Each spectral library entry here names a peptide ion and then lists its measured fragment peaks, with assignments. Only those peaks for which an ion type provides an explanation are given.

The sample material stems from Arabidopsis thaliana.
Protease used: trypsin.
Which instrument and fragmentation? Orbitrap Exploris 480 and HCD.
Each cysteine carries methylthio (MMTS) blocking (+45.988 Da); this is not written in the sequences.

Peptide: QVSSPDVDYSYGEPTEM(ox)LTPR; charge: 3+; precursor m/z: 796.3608
<pre>
(136.076, 100) (Y immonium)
(171.113, 5) (PT-CO internal)
(175.119, 6) (y1)
(187.072, 6) (GE internal)
(199.108, 4) (PT internal)
(200.140, 12) (a2)
(213.088, 8) (PD internal)
(221.093, 8) (YG internal)
(223.108, 8) (YS-CO internal)
(228.135, 6) (b2)
(233.093, 4) (YS-H2O internal)
(251.103, 8) (YS internal)
(272.172, 30) (y2)
(308.125, 5) (SYG internal)
(312.155, 4) (PDV internal)
(350.136, 5) (YGE internal)
(373.221, 12) (y3)
(384.187, 5) (b4-H2O)
(402.199, 3) (b4)
(427.183, 19) (PDVD internal)
(448.747, 7) (y8-CH4SO^2)
(471.740, 4) (y8-H2O^2)
(475.187, 4) (PTEM(ox) internal)
(480.746, 48) (y8^2)
(486.304, 5) (y4)
(569.341, 4) (y5-CH4SO)
(596.269, 6) (b6-H2O)
(597.255, 3) (b6-NH3)
(614.279, 7) (b6)
(633.339, 8) (y5)
(677.275, 5) (PDVDYS internal)
(695.340, 5) (b7-H2O)
(696.326, 5) (b7-NH3)
(698.386, 6) (y6-CH4SO)
(713.349, 7) (b7)
(762.383, 7) (y6)
(799.433, 5) (y7-CH4SO)
(810.365, 9) (b8-H2O)
(828.375, 19) (b8)
(863.432, 9) (y7)
(896.486, 49) (y8-CH4SO)
(960.485, 71) (y8)
(973.430, 5) (b9-H2O)
(991.441, 4) (b9)
(1025.533, 4) (y9-CH4SO)
(1060.460, 12) (b10-H2O)
(1078.470, 5) (b10)
(1082.551, 19) (y10-CH4SO)
(1089.530, 6) (y9)
(1146.548, 24) (y10)
(1245.611, 4) (y11-CH4SO)
(1309.617, 5) (y11)
(1332.645, 4) (y12-CH4SO)
(1396.638, 5) (y12)
</pre>
Conf.: 99%

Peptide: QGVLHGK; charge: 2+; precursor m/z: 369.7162
<pre>
(129.103, 44) (y1-H2O)
(130.087, 12) (y1-NH3)
(147.113, 16) (y1)
(157.098, 2) (GV internal)
(158.093, 3) (a2)
(168.077, 16) (b2-H2O)
(169.061, 11) (b2-NH3)
(186.088, 6) (b2)
(186.124, 15) (y2-H2O)
(187.108, 6) (y2-NH3)
(195.088, 18) (HG internal)
(204.135, 91) (y2)
(223.156, 7) (LH-CO internal)
(227.643, 11) (y4^2)
(251.151, 21) (LH internal)
(259.148, 18) (b5-H2O^2)
(267.146, 16) (b3-H2O)
(268.130, 8) (b3-NH3)
(277.178, 5) (y5^2)
(285.157, 4) (b3)
(287.659, 5) (b6-H2O^2)
(296.664, 8) (b6^2)
(305.688, 9) (y6^2)
(308.172, 5) (LHG internal)
(323.184, 12) (y3-H2O)
(324.167, 2) (y3-NH3)
(341.194, 84) (y3)
(350.220, 5) (VLH internal)
(360.712, 100) (precursor-H2O^2)
(361.204, 76) (precursor-NH3^2)
(380.230, 27) (b4-H2O)
(407.242, 6) (GVLH internal)
(436.267, 4) (y4-H2O)
(454.278, 36) (y4)
(517.289, 9) (b5-H2O)
(518.271, 10) (b5-NH3)
(553.348, 10) (y5)
(574.311, 4) (b6-H2O)
(575.292, 4) (b6-NH3)
(592.321, 13) (b6)
(610.369, 18) (y6)
</pre>
Conf.: 99%

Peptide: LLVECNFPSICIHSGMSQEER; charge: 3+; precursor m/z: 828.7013
<pre>
(120.081, 29) (F immonium)
(175.120, 23) (y1)
(199.181, 98) (a2)
(201.124, 34) (SI internal)
(227.176, 100) (b2)
(229.120, 29) (VE internal)
(264.048, 13) (CN internal)
(810.357, 99) (y14^2)
(836.361, 27) (y7)
(923.390, 49) (y8)
(1015.411, 16) (y17^2)
(1060.451, 40) (y9)
(1129.474, 17) (y19^2)
(1173.535, 20) (y10)
(1322.532, 30) (y11)
(1619.706, 53) (y14)
</pre>
Conf.: 99%